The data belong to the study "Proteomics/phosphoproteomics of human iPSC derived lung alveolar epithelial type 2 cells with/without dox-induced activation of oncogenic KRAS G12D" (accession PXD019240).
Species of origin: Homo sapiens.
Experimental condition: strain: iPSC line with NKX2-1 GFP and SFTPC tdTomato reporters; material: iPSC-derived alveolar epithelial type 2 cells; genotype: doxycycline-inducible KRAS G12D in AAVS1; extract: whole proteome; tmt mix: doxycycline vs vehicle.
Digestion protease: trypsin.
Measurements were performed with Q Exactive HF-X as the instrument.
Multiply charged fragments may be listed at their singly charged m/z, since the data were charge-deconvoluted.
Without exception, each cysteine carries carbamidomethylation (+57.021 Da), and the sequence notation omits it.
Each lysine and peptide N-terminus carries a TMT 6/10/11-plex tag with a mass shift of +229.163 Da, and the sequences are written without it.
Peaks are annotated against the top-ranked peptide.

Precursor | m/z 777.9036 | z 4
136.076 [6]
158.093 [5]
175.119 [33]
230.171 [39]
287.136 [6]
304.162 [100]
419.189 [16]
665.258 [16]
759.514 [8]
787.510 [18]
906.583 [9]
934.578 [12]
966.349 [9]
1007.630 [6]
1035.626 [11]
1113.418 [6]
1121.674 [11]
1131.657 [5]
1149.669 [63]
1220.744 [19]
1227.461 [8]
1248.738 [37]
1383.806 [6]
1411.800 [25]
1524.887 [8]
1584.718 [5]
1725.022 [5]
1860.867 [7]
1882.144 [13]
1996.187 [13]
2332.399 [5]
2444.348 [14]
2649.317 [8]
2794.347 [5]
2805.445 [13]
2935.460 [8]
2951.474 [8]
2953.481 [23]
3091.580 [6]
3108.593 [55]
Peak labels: 136.08 Y immonium | 158.09 y1-NH3 | 175.12 y1 | 230.17 tag ion | 287.14 y2-NH3 | 304.16 y2 | 419.19 y3 | 665.26 y5 | 759.51 a3 | 787.51 b3 | 906.58 a4 | 934.58 b4 | 966.35 y8 | 1007.63 a5 | 1035.63 b5 | 1113.42 y9 | 1121.67 a6 | 1131.66 b6-H2O | 1149.67 b6 | 1220.74 a7 | 1227.46 y10 | 1248.74 b7 | 1383.81 a8 | 1411.80 b8 | 1524.89 b9 | 1584.72 y11 | 1860.87 y13 | 1882.14 b10 | 1996.19 b11 | 2444.35 b15 | 2805.45 b18 | 3108.59 p
Call: AKEFTNVYIKNFGEDMDDER (confident)
Calculated mass: 3107.5842 Da; Precursor error: +0.3 ppm; Matched intensity: 90%; Bonds covered: 14 of 19; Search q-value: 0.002